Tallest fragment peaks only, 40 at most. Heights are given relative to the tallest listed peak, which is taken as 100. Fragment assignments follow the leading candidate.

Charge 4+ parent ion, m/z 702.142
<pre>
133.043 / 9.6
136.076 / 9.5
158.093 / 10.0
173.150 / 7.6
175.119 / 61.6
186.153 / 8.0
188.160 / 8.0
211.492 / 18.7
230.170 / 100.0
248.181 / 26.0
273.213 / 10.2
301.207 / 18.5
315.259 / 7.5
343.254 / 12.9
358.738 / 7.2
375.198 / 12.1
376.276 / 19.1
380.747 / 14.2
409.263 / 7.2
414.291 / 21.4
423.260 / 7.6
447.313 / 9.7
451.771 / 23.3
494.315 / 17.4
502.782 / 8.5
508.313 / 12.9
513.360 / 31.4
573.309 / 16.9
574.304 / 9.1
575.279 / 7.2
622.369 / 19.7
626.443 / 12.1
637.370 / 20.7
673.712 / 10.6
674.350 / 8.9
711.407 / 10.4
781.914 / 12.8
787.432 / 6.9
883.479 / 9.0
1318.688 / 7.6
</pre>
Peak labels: 175.12 [y1], 375.20 [y3], 575.28 [y5], 674.35 [y6], 787.43 [y7], 637.37 [y9++], 781.91 [y12++], 358.74 [b2++], 423.26 [b3++], 451.77 [b4++], 508.31 [b5++], 622.37 [b7++], 673.71 [b12+++], 711.41 [b13+++], 158.09 [y1-NH3], 230.17 [cleaved tag]
Plausible peptides:
1. [TMT6plex]-K[TMT6plex]EEGIIDSSDK[TMT6plex]EIVAEAER (99%)
Share of listed intensity explained: 51%
Bond coverage: 11 of 18
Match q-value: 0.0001
Protein's organism: Mus musculus

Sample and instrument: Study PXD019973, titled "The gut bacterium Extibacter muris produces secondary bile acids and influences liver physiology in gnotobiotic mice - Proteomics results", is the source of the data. The sample was sourced from Mus musculus. Conditions of this sample: material: liver. The proteins were cleaved with trypsin. For these measurements the instrument was Q Exactive HF.